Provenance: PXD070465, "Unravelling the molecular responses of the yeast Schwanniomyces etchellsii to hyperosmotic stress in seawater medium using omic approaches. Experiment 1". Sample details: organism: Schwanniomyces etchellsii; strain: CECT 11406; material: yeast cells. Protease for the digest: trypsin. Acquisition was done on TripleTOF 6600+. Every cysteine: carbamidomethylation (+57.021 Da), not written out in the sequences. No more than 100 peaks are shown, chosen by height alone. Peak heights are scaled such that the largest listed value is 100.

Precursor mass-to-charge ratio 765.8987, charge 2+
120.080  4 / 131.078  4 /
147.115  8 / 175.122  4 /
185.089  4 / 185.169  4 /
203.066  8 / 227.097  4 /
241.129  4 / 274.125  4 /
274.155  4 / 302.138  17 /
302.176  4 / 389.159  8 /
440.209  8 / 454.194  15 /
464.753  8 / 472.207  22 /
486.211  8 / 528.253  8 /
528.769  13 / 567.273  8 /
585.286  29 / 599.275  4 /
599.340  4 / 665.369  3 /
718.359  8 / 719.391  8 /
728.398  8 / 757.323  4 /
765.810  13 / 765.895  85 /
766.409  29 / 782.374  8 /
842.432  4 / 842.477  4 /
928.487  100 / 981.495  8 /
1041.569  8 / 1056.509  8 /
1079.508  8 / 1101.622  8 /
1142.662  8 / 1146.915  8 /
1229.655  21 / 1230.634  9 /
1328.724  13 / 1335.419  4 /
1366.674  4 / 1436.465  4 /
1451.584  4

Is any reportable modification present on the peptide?
None.

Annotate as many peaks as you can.
* 928.487 = y8
* 765.895 = parent(2+)
* 585.286 = b6-H2O
* 472.207 = b5-H2O
* 1229.655 = y11
* 302.138 = b3
* 1328.724 = y12
* 147.115 = y1
* 203.066 = b2
* 389.159 = b4
* 464.753 = y8(2+)
* 718.359 = y6
* 1041.569 = y9
* 1366.674 = b13-H2O

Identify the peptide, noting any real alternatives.
SDVSTIPIHGDVYK (confidence 90%)